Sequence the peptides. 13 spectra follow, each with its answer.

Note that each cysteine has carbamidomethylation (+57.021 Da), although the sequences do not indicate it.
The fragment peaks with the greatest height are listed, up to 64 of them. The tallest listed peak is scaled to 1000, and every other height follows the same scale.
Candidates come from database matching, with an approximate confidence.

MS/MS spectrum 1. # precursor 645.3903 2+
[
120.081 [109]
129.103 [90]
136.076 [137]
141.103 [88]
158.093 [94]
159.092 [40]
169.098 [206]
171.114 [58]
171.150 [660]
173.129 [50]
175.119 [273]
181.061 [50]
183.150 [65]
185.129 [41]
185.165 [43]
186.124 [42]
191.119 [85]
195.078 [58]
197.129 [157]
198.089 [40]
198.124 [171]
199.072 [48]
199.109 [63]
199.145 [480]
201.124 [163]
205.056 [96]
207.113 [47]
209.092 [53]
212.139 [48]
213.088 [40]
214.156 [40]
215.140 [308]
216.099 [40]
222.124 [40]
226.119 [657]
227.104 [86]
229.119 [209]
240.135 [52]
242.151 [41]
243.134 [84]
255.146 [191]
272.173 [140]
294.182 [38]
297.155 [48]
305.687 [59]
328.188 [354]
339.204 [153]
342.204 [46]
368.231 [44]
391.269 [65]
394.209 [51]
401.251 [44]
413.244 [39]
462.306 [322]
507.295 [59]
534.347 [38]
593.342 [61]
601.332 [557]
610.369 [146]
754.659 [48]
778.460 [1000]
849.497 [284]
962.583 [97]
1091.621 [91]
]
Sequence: VVEIAPAPQLPR (prob. 0.99)
Molecular formula: C59H100N16O16
Calculated monoisotopic mass: 1288.7503 Da
Residues whose order the peaks leave open: P6-A7, P8-L10
Peak annotations: [(141.103, "AP-CO internal"), (158.093, "y1-NH3"), (169.098, "AP internal"), (171.150, "a2"), (175.119, "y1"), (185.129, "IA internal"), (198.124, "PQ-CO internal"), (199.145, "b2"), (201.124, "VE-CO internal"), (214.156, "QL-CO internal"), (215.140, "EI-CO internal"), (226.119, "PQ internal"), (229.119, "VE internal"), (240.135, "APA internal"), (242.151, "QL internal"), (243.134, "EI internal"), (255.146, "y2-NH3"), (272.173, "y2"), (297.155, "APQ internal"), (328.188, "b3"), (339.204, "PQL internal"), (342.204, "VEI internal"), (368.231, "y3-NH3"), (394.209, "PAPQ internal"), (413.244, "VEIA internal"), (507.295, "PAPQL internal"), (593.342, "y5-NH3"), (610.369, "y5"), (778.460, "y7"), (849.497, "y8"), (962.583, "y9"), (1091.621, "y10")]

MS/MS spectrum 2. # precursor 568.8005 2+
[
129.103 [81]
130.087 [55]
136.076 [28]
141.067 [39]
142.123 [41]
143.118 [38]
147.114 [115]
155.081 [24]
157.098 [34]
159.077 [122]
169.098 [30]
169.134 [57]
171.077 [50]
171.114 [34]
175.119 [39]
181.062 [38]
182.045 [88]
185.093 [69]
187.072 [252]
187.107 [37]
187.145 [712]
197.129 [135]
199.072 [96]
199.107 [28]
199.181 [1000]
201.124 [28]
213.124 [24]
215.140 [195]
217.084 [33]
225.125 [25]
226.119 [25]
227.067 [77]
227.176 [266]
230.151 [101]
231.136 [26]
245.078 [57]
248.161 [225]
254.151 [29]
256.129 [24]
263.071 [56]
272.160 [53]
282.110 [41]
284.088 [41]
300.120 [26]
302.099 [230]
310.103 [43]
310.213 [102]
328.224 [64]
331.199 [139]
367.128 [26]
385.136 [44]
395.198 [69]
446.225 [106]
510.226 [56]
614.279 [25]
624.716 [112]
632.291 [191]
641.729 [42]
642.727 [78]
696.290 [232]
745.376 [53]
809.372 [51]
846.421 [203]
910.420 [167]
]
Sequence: LITLGEDM(ox)TK (prob. 0.99)
Molecular formula: C48H85N11O18S
Calculated monoisotopic mass: 1135.5795 Da
Residues whose order the peaks leave open: G5-E6
Peak annotations: [(129.103, "y1-H2O"), (130.087, "y1-NH3"), (147.114, "y1"), (199.181, "a2"), (227.176, "b2"), (230.151, "y2-H2O"), (231.136, "y2-NH3"), (248.161, "y2"), (254.151, "TLG-H2O internal"), (272.160, "TLG internal"), (284.088, "GED-H2O internal"), (302.099, "GED internal"), (310.213, "b3-H2O"), (328.224, "b3"), (331.199, "y3-CH4SO"), (395.198, "y3"), (446.225, "y4-CH4SO"), (510.226, "y4"), (632.291, "y6-CH4SO"), (696.290, "y6"), (745.376, "y7-CH4SO"), (809.372, "y7"), (846.421, "y8-CH4SO"), (910.420, "y8")]

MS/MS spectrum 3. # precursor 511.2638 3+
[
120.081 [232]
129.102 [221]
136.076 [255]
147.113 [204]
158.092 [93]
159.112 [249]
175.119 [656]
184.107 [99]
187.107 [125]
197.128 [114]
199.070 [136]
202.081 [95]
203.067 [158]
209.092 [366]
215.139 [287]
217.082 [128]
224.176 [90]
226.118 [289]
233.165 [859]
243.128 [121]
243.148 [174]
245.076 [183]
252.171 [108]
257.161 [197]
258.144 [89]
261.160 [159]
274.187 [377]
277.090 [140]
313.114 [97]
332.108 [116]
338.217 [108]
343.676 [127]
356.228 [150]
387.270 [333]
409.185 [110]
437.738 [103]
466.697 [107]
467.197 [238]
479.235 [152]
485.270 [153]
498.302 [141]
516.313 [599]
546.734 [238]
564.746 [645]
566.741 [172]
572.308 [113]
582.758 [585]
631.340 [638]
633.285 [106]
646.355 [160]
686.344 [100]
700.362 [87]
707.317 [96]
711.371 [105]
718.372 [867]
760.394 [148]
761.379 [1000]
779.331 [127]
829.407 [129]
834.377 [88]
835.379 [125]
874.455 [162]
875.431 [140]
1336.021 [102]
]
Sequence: NKLESNQSDEIVR (prob. 0.99)
Molecular formula: C62H106N20O25
Calculated monoisotopic mass: 1530.7638 Da
Residues whose order the peaks leave open: N1-K2
Peak annotations: [(158.092, "y1-NH3"), (175.119, "y1"), (199.070, "ES-H2O internal"), (202.081, "SN internal"), (203.067, "SD internal"), (217.082, "ES internal"), (226.118, "b2-NH3"), (243.148, "b2"), (245.076, "DE internal"), (257.161, "y2-NH3"), (274.187, "y2"), (332.108, "SDE internal"), (338.217, "b3-H2O"), (343.676, "b6++"), (356.228, "b3"), (387.270, "y3"), (485.270, "b4"), (498.302, "y4-H2O"), (516.313, "y4"), (564.746, "b10-NH3++"), (572.308, "b5"), (631.340, "y5"), (686.344, "b6"), (700.362, "y6-H2O"), (718.372, "y6"), (829.407, "y7-NH3")]

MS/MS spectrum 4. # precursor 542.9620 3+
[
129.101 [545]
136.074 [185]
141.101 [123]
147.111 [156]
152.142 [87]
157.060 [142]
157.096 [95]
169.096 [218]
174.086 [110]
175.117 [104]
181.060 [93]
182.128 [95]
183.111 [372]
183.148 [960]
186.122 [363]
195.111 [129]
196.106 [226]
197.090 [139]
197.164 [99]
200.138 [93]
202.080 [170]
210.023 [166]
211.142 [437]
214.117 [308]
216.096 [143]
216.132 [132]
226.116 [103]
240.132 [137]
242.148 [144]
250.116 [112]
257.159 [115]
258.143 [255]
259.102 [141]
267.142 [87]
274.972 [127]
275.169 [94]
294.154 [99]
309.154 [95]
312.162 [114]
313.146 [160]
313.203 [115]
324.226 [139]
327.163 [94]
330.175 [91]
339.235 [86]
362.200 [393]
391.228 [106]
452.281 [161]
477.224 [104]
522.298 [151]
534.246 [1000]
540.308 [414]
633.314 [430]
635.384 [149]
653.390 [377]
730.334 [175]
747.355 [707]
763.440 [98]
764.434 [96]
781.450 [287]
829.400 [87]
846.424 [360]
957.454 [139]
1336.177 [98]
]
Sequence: NSKPIIQVNVGDSQK (prob. 0.99)
Molecular formula: C69H119N21O24
Calculated monoisotopic mass: 1625.8737 Da
Residues whose order the peaks leave open: N1-S2
Peak annotations: [(129.101, "y1-H2O"), (147.111, "y1"), (157.096, "VG internal"), (174.086, "a2"), (183.148, "PI-CO internal"), (202.080, "b2"), (211.142, "PI internal"), (214.117, "b4++"), (216.096, "SQ internal"), (216.132, "SK internal"), (242.148, "IQ internal"), (257.159, "y2-H2O"), (258.143, "y2-NH3"), (275.169, "y2"), (312.162, "b3-H2O"), (313.146, "b3-NH3"), (324.226, "PII internal"), (330.175, "b3"), (339.235, "KPI internal"), (362.200, "y3"), (391.228, "b7++"), (452.281, "PIIQ internal"), (477.224, "y4"), (522.298, "b5-H2O"), (534.246, "y5"), (540.308, "b5"), (633.314, "y6"), (635.384, "b6-H2O"), (653.390, "b6"), (730.334, "y7-NH3"), (747.355, "y7"), (763.440, "b7-H2O"), (781.450, "b7"), (829.400, "y8-NH3"), (846.424, "y8"), (957.454, "y9-NH3")]

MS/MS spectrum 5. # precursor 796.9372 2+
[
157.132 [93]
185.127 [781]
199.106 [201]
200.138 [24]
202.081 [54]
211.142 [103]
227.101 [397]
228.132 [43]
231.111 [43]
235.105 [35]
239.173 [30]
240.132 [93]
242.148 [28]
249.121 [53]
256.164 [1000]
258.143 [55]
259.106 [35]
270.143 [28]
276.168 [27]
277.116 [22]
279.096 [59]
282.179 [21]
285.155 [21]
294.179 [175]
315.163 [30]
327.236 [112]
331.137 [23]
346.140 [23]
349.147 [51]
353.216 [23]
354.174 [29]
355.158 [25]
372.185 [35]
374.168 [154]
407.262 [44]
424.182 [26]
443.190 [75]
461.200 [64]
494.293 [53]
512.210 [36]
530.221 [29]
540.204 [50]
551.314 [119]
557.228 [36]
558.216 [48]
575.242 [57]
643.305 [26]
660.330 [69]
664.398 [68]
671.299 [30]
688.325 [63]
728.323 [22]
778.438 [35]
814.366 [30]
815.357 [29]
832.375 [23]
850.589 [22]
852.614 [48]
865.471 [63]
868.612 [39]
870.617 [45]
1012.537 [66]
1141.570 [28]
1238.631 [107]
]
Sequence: LAAVPEFSNLGSLFK (prob. 0.99)
Molecular formula: C75H117N17O21
Calculated monoisotopic mass: 1591.8610 Da
Residues whose order the peaks leave open: L1-A2, F14-K15
Peak annotations: [(157.132, "a2"), (185.127, "b2"), (199.106, "PE-CO internal"), (200.138, "NL-CO internal"), (202.081, "SN internal"), (227.101, "PE internal"), (228.132, "NL internal"), (235.105, "FS internal"), (240.132, "LGS-H2O internal"), (242.148, "AAV internal"), (249.121, "EF-CO internal"), (256.164, "b3"), (258.143, "LGS internal"), (259.106, "EF-H2O internal"), (276.168, "y2-H2O"), (277.116, "EF internal"), (285.155, "NLG internal"), (294.179, "y2"), (315.163, "SNL internal"), (331.137, "FSN-H2O internal"), (349.147, "FSN internal"), (372.185, "SNLG internal"), (374.168, "PEF internal"), (407.262, "y3"), (461.200, "PEFS internal"), (494.293, "y4"), (551.314, "y5"), (575.242, "PEFSN internal"), (664.398, "y6"), (688.325, "PEFSNL internal"), (778.438, "y7"), (865.471, "y8"), (1012.537, "y9"), (1141.570, "y10"), (1238.631, "y11")]

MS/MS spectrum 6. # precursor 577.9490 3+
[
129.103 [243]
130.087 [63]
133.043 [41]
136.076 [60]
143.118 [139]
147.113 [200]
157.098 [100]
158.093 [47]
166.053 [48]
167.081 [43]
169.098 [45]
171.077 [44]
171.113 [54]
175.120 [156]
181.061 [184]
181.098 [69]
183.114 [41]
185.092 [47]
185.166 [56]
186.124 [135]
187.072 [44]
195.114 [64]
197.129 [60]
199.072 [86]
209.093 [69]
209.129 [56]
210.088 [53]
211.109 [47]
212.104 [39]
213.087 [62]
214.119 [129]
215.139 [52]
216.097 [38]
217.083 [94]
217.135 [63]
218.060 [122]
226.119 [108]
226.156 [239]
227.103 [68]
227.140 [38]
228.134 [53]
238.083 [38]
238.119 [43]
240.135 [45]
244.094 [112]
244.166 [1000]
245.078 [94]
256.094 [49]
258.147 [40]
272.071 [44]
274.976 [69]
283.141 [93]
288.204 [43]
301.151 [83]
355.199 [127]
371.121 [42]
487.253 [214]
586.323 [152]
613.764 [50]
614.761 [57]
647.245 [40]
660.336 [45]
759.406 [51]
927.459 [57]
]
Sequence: GKDECGIESGIVGGEPK (prob. 0.90)
Molecular formula: C71H118N20O28S
Calculated monoisotopic mass: 1730.8145 Da
Residues whose order the peaks leave open: G1-K2, E4-G6, I7-I11, G13-E15
Peak annotations: [(129.103, "y1-H2O"), (130.087, "y1-NH3"), (133.043, "imm(C(cam))"), (147.113, "y1"), (169.098, "b2-NH3"), (186.124, "b2"), (214.119, "VGG internal"), (226.156, "y2-H2O"), (227.140, "y2-NH3"), (240.135, "SGI-H2O internal"), (244.094, "GGE internal"), (244.166, "y2"), (258.147, "SGI internal"), (283.141, "b3-H2O"), (301.151, "b3"), (355.199, "y3-H2O"), (487.253, "y5"), (586.323, "y6"), (647.245, "b6")]

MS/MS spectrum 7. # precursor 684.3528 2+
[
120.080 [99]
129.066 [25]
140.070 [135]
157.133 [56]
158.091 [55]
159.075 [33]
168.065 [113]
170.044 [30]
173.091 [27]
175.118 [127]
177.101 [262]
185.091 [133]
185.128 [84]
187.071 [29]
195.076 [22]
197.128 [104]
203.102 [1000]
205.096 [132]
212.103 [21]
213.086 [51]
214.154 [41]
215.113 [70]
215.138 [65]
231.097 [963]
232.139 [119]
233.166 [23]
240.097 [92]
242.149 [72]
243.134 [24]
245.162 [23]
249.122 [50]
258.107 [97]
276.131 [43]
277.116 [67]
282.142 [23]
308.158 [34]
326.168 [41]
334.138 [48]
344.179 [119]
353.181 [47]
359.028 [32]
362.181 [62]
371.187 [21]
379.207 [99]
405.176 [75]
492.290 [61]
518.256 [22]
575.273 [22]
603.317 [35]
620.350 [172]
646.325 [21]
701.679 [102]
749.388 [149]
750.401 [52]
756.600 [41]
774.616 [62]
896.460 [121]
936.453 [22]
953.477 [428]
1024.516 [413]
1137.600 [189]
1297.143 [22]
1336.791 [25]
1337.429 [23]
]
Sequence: TELAGFEQLFGR (prob. 0.99)
Molecular formula: C62H94N16O19
Calculated monoisotopic mass: 1366.6881 Da
Residues whose order the peaks leave open: T1-E2
Peak annotations: [(120.080, "imm(F)"), (129.066, "AG internal"), (157.133, "LA-CO internal"), (158.091, "y1-NH3"), (175.118, "y1"), (177.101, "GF-CO internal"), (185.128, "LA internal"), (203.102, "a2"), (205.096, "GF internal"), (213.086, "b2-H2O"), (214.154, "QL-CO internal"), (215.113, "y2-NH3"), (215.138, "EL-CO internal"), (231.097, "b2"), (232.139, "y2"), (240.097, "EQ-H2O internal"), (242.149, "QL internal"), (243.134, "EL internal"), (249.122, "FE-CO internal"), (258.107, "EQ internal"), (276.131, "AGF internal"), (277.116, "FE internal"), (326.168, "b3-H2O"), (334.138, "GFE internal"), (344.179, "b3"), (362.181, "y3-NH3"), (379.207, "y3"), (405.176, "FEQ internal"), (492.290, "y4"), (518.256, "FEQL internal"), (603.317, "y5-NH3"), (620.350, "y5"), (749.388, "y6"), (896.460, "y7"), (936.453, "y8-NH3"), (953.477, "y8"), (1024.516, "y9"), (1137.600, "y10")]

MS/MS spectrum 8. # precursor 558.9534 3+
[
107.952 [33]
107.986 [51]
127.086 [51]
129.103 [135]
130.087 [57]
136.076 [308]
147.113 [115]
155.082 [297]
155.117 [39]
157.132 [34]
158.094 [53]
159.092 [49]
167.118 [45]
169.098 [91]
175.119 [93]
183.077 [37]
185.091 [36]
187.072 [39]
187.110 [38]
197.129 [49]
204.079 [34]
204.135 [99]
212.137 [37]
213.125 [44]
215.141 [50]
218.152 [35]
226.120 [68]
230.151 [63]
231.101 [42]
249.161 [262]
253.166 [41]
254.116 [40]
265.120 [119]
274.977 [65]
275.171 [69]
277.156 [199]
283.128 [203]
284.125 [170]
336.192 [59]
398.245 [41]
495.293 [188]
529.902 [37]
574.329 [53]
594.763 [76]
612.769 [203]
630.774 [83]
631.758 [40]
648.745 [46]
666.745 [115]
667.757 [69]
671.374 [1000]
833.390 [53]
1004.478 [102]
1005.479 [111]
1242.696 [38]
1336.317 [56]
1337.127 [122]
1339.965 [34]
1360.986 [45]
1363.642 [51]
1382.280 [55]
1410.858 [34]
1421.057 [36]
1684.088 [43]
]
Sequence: KTEEACATLPGELAGK (prob. 0.90)
Molecular formula: C70H119N19O26S
Calculated monoisotopic mass: 1673.8294 Da
Residues whose order the peaks leave open: K1-T2, E3-L9, G11-L13
Peak annotations: [(129.103, "y1-H2O"), (130.087, "y1-NH3"), (147.113, "y1"), (187.110, "y2-NH3"), (204.135, "y2"), (212.137, "b2-H2O"), (213.125, "b2-NH3"), (230.151, "b2"), (275.171, "y3"), (284.125, "PGE internal"), (336.192, "y7++"), (574.329, "y6"), (671.374, "y7"), (1004.478, "b9"), (1005.479, "b9 iso1")]

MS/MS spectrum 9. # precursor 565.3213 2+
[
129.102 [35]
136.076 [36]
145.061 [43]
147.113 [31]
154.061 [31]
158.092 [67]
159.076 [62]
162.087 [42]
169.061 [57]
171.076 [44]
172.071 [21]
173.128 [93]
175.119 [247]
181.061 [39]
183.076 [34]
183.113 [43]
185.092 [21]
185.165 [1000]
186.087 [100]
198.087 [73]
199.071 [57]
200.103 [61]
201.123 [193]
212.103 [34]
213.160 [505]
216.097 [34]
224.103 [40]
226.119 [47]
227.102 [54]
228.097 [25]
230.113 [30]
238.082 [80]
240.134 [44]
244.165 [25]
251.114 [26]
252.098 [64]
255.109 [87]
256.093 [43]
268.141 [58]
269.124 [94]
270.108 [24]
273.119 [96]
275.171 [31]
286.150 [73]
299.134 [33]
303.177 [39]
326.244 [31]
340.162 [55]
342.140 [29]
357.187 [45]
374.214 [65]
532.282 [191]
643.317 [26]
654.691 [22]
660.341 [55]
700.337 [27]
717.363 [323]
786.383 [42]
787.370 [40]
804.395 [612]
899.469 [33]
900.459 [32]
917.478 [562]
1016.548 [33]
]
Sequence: LVLSGQSAAQR (prob. 0.99)
Molecular formula: C47H84N16O16
Calculated monoisotopic mass: 1128.6251 Da
Residues whose order the peaks leave open: S7-A8
Peak annotations: [(145.061, "SG internal"), (158.092, "y1-NH3"), (159.076, "SA internal"), (173.128, "LS-CO internal"), (175.119, "y1"), (183.113, "LS-H2O internal"), (185.165, "a2"), (186.087, "GQ internal"), (198.087, "QS-H2O internal"), (200.103, "AQ internal"), (201.123, "LS internal"), (212.103, "SAA-H2O internal"), (213.160, "b2"), (216.097, "QS internal"), (230.113, "SAA internal"), (255.109, "SGQ-H2O internal"), (273.119, "SGQ internal"), (286.150, "y2-NH3"), (303.177, "y2"), (326.244, "b3"), (357.187, "y3-NH3"), (374.214, "y3"), (532.282, "y5"), (643.317, "y6-NH3"), (660.341, "y6"), (700.337, "y7-NH3"), (717.363, "y7"), (786.383, "y8-H2O"), (787.370, "y8-NH3"), (804.395, "y8"), (899.469, "y9-H2O"), (900.459, "y9-NH3"), (917.478, "y9"), (1016.548, "y10")]

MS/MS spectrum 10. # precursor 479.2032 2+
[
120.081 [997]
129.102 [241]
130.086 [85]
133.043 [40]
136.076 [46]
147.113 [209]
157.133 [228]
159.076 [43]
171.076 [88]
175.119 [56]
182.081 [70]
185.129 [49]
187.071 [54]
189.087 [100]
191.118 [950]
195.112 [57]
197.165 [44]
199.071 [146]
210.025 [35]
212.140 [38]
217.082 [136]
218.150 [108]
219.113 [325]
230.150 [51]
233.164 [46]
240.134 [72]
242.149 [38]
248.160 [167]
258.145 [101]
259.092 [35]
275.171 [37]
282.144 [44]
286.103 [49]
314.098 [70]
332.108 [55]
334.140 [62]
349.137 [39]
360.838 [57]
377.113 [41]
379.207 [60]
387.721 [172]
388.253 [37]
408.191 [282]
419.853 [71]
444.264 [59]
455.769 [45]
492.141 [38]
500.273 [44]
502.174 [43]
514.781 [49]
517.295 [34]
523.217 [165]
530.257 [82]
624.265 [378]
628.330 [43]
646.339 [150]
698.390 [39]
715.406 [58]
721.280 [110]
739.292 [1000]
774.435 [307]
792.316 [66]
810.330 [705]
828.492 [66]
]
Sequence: FADTDCTK (prob. 0.99)
Molecular formula: C39H60N10O16S
Calculated monoisotopic mass: 956.3909 Da
Residues whose order the peaks leave open: none
Peak annotations: [(120.081, "imm(F)"), (129.102, "y1-H2O"), (130.086, "y1-NH3"), (133.043, "imm(C(cam))"), (147.113, "y1"), (159.076, "AD-CO internal"), (187.071, "AD internal"), (189.087, "DT-CO internal"), (191.118, "a2"), (199.071, "DT-H2O internal"), (217.082, "DT internal"), (219.113, "b2"), (230.150, "y2-H2O"), (248.160, "y2"), (314.098, "DTD-H2O internal"), (332.108, "DTD internal"), (334.140, "b3"), (377.113, "TDC internal"), (408.191, "y3"), (492.141, "DTDC internal"), (523.217, "y4"), (624.265, "y5"), (721.280, "y6-H2O"), (739.292, "y6"), (792.316, "y7-H2O"), (810.330, "y7")]

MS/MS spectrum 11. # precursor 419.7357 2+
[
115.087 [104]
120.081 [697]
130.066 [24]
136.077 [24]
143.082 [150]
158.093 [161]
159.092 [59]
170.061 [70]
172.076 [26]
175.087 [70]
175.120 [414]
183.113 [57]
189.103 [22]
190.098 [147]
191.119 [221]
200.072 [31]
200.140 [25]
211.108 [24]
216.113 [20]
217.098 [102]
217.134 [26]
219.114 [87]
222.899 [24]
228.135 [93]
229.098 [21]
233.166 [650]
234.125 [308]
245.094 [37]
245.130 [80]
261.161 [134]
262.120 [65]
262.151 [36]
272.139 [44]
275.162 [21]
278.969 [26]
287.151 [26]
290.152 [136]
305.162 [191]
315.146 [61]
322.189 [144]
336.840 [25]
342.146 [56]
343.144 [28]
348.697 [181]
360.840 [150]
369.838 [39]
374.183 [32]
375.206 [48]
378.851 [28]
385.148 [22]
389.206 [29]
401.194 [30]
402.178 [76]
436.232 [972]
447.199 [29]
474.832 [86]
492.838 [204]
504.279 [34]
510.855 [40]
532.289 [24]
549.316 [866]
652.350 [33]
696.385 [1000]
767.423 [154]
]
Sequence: AAFINFR (prob. 0.99)
Molecular formula: C40H59N11O9
Calculated monoisotopic mass: 837.4497 Da
Residues whose order the peaks leave open: none
Peak annotations: [(115.087, "a2"), (120.081, "imm(F)"), (143.082, "b2"), (158.093, "y1-NH3"), (175.120, "y1"), (191.119, "AF-CO internal"), (200.140, "IN-CO internal"), (219.114, "AF internal"), (228.135, "IN internal"), (233.166, "FI-CO internal"), (234.125, "NF-CO internal"), (261.161, "FI internal"), (262.120, "NF internal"), (272.139, "b3-H2O"), (275.162, "y4++"), (290.152, "b3"), (305.162, "y2-NH3"), (322.189, "y2"), (348.697, "y5++"), (375.206, "FIN internal"), (436.232, "y3"), (532.289, "y4-NH3"), (549.316, "y4"), (696.385, "y5"), (767.423, "y6")]

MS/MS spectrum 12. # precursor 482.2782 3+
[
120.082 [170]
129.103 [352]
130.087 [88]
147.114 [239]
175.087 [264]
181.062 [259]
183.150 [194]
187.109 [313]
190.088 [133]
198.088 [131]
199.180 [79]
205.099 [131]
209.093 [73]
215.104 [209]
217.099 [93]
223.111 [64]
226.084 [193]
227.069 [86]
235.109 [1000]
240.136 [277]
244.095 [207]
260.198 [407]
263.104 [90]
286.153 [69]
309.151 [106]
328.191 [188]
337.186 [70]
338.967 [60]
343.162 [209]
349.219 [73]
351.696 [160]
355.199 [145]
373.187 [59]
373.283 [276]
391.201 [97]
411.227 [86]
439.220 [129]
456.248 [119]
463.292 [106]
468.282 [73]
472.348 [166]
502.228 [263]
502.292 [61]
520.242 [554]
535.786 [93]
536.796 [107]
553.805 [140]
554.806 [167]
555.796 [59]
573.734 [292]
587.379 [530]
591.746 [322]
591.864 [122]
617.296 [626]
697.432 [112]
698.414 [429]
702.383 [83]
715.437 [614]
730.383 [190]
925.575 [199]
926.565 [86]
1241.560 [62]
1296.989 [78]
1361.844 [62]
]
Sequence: DFKEPLQDVLLK (prob. 0.99)
Molecular formula: C67H109N15O20
Calculated monoisotopic mass: 1443.7973 Da
Residues whose order the peaks leave open: D1-F2
Peak annotations: [(120.082, "imm(F)"), (129.103, "y1-H2O"), (130.087, "y1-NH3"), (147.114, "y1"), (187.109, "DV-CO internal"), (215.104, "DV internal"), (235.109, "a2"), (244.095, "QD internal"), (260.198, "y2"), (263.104, "b2"), (309.151, "b5++"), (328.191, "DVL internal"), (337.186, "KEP-H2O internal"), (343.162, "QDV internal"), (349.219, "y6-H2O++"), (355.199, "KEP internal"), (373.187, "b3-H2O"), (373.283, "y3"), (391.201, "b3"), (456.248, "LQDV internal"), (463.292, "y8++"), (468.282, "KEPL internal"), (472.348, "y4"), (502.228, "b4-H2O"), (520.242, "b4"), (587.379, "y5"), (591.864, "y10++"), (617.296, "b5"), (697.432, "y6-H2O"), (698.414, "y6-NH3"), (702.383, "a6"), (715.437, "y6"), (730.383, "b6"), (925.575, "y8")]

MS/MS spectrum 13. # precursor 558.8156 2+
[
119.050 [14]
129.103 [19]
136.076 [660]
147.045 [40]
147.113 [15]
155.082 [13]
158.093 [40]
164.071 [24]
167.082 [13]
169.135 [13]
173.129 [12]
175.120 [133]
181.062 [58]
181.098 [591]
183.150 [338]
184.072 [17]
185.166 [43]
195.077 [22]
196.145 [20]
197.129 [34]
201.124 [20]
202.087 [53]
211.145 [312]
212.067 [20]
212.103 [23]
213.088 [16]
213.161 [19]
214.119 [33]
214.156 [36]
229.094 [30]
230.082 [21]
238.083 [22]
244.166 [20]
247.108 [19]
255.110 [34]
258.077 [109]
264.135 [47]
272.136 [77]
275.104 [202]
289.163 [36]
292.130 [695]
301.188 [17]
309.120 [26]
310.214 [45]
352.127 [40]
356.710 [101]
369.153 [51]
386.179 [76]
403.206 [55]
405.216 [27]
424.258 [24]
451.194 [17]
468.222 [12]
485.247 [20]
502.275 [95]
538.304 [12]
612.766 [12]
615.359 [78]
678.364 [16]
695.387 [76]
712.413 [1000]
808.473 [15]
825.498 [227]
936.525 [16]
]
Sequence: YQIPLVNNR (prob. 0.99)
Molecular formula: C50H81N15O14
Calculated monoisotopic mass: 1115.6087 Da
Residues whose order the peaks leave open: Y1-Q2, P4-L5
Peak annotations: [(136.076, "imm(Y)"), (158.093, "y1-NH3"), (175.120, "y1"), (183.150, "IP-CO internal"), (185.166, "LV-CO internal"), (211.145, "IP internal"), (213.161, "LV internal"), (214.119, "VN internal"), (229.094, "NN internal"), (264.135, "a2"), (272.136, "y2-NH3"), (275.104, "b2-NH3"), (289.163, "y2"), (292.130, "b2"), (310.214, "PLV internal"), (356.710, "y6++"), (386.179, "y3-NH3"), (403.206, "y3"), (405.216, "b3"), (424.258, "PLVN internal"), (485.247, "b4-NH3"), (538.304, "PLVNN internal"), (615.359, "b5"), (695.387, "y6-NH3"), (712.413, "y6"), (808.473, "y7-NH3"), (825.498, "y7"), (936.525, "y8-NH3")]

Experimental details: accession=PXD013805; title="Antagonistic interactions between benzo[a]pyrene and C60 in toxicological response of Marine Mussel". The sample comes from Mytilus galloprovincialis. Recorded for this sample: material: digestive gland. Proteins were subjected to digestion with trypsin. Recorded on LTQ Orbitrap Velos.